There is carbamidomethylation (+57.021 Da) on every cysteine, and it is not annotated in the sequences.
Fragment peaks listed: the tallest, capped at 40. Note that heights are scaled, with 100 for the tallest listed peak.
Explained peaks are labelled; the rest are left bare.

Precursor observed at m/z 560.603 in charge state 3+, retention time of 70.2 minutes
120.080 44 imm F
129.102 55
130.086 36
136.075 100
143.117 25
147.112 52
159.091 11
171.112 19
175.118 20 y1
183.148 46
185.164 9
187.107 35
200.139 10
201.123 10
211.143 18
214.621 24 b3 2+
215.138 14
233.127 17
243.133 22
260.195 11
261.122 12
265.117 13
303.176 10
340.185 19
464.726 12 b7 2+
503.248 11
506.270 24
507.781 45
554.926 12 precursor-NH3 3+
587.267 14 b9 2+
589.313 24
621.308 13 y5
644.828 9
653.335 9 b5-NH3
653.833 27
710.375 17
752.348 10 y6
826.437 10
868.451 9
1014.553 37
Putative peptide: RRDLEEEMNAFNR - probable, 90%
Elemental formula: C68H110N24O24S; Monoisotopic mass: 1678.7846 Da; Intensity explained: 17%; Cleavages seen: 5 of 12; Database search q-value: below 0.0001; Species: Sparus aurata; Residues whose order the peaks leave open: R1-D3, L4-E7, A10-N12

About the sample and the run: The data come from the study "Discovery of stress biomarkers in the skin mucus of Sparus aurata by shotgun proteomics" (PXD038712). organism=Sparus aurata. Sample conditions: material: skin mucus; treatment: hypoxia. Enzyme: trypsin. MS used: Q Exactive.